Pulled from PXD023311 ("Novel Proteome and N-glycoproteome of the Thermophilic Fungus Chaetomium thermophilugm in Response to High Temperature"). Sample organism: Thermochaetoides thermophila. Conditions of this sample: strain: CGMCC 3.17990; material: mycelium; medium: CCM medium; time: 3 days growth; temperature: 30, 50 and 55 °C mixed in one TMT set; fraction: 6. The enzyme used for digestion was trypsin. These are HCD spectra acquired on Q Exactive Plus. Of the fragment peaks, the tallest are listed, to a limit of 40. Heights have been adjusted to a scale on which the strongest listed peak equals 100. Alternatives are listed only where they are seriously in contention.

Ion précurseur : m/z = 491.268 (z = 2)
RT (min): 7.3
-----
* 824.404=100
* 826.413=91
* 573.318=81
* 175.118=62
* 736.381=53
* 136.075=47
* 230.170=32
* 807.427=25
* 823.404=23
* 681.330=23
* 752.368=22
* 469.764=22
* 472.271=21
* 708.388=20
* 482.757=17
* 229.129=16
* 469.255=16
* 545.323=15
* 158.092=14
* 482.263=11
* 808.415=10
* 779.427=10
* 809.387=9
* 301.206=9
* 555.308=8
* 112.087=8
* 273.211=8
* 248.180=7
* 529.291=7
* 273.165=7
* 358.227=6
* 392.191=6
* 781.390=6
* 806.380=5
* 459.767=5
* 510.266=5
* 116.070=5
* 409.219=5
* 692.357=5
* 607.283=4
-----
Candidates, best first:
1. [+229.1629]-AGNTYAR - 0.99
PTMs: a TMT 6/10/11-plex tag on the N-terminus; Molecular formula: C39[13C]4H69N12[15N]O13; Protein: cysteine--tRNA ligase (CTHT_0064250, G0SEM2); Protein positions: 379-385; Measured neutral mass: 980.521 Da; Residues the ladder does not order: none
Peak labels: 112.087 = imm(R-17); 136.075 = imm(Y); 158.092 = y1-17; 175.118 = y1; 229.129 = y2-17; 230.170 = intact tag; 273.211 = a1; 301.206 = b1; 358.227 = b2; 392.191 = y3-17; 409.219 = y3; 472.271 = b3; 482.263 = prec-18^2+; 482.757 = prec-17^2+; 510.266 = y4; 545.323 = a4; 555.308 = b4-18; 573.318 = b4; 607.283 = y5-17; 681.330 = y6; 708.388 = a5; 736.381 = b5